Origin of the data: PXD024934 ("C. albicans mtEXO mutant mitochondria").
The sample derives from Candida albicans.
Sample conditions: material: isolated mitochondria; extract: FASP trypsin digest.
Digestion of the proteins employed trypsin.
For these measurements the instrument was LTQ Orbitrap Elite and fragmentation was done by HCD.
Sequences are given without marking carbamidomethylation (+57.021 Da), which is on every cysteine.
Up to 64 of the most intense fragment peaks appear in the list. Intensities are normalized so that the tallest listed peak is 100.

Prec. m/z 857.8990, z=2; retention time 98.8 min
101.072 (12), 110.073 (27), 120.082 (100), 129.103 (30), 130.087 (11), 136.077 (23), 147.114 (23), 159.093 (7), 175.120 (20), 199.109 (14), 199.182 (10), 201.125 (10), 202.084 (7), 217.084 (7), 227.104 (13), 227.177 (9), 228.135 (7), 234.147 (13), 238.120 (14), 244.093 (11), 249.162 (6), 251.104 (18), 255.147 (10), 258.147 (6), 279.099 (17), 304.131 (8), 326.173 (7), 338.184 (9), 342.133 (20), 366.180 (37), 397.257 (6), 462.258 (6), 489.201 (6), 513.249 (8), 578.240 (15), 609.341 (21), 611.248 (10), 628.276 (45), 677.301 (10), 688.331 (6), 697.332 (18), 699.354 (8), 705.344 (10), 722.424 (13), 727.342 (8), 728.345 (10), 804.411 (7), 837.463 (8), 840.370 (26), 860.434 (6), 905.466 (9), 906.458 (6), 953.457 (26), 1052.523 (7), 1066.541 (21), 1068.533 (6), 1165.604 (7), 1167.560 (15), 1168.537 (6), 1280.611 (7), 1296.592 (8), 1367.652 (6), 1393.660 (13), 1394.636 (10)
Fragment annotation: y1+ +K = 147.114, y2+ +S = 234.147, y4+ +DI = 462.258, y6+ +NE = 705.344, y7+ +V = 804.411, y8+ +T = 905.466, y9+ +F = 1052.523, y10+ +D = 1167.560, y11+ +E = 1296.592, y12+ +P = 1393.660, y12++ = 697.332, y1-H2O+ = 129.103, y1-NH3+ = 130.087, y12-H2O++ = 688.331, b3-H2O+ = 304.131, int(PED) = 342.133, int(FPED) = 489.201, immonium F = 120.082
Assignment: SSFPEDFTVNEDISK
Conf.: 99%
Other contenders: nothing close
Modified residues: none
Molecular formula: C75H111N17O29
Precursor mass error: +5.9 ppm
Share of listed intensity explained: 35%
From protein: Mmc1 C-terminal domain-containing protein (CAALFM_C200590WA, A0A1D8PG47)
Protein positions: 52-66
Taxon: Candida albicans